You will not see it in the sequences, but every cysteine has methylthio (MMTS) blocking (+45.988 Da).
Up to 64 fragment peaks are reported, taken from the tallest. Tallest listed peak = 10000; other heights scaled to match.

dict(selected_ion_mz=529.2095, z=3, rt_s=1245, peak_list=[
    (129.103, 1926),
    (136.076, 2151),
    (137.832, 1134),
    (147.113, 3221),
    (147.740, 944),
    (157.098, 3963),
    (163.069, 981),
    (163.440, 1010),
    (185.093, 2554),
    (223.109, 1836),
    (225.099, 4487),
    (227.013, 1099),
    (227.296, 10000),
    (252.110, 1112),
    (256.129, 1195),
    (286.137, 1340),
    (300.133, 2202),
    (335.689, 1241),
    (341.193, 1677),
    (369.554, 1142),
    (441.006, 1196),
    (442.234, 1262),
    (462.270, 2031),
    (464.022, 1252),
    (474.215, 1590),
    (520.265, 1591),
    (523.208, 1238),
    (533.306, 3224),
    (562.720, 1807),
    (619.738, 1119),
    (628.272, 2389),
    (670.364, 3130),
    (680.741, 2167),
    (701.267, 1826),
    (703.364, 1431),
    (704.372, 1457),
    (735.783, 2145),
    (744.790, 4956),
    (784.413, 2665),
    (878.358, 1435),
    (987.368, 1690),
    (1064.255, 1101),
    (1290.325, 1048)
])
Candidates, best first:
- PSYGGHEDDGDDGHK, 0.99
PTMs: none; Chemical formula: C64H88N20O28; Calculated monoisotopic mass: 1584.6077 Da; Explained intensity: 40%; Cleavages seen: 8 of 14; Precursor neutral mass: 1584.607 Da; Residues whose order the peaks leave open: E7-D9, G10-D12, G13-H14
Fragment annotation: 744.790: y14++, 157.098: a2, 147.113: y1, 185.093: b2, 628.272: y6, 300.133: b6++, 136.076: imm(Y), 735.783: y14-H2O++, 129.103: y1-H2O, 701.267: y13++, 562.720: y10++, 987.368: y9, 341.193: y3, 523.208: precursor-H2O+++, 619.738: y12++, 252.110: GGH internal

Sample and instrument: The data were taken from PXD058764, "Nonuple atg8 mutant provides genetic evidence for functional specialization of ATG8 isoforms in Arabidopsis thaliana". The sample under study is from Arabidopsis thaliana. The sample: strain: Col-0; material: seedlings, 7-day-old; extract: streptavidin pull-down of biotinylated proteins, on-bead trypsin digest. The proteins underwent trypsin digestion. Instrument: Orbitrap Exploris 480 (fragmentation by HCD).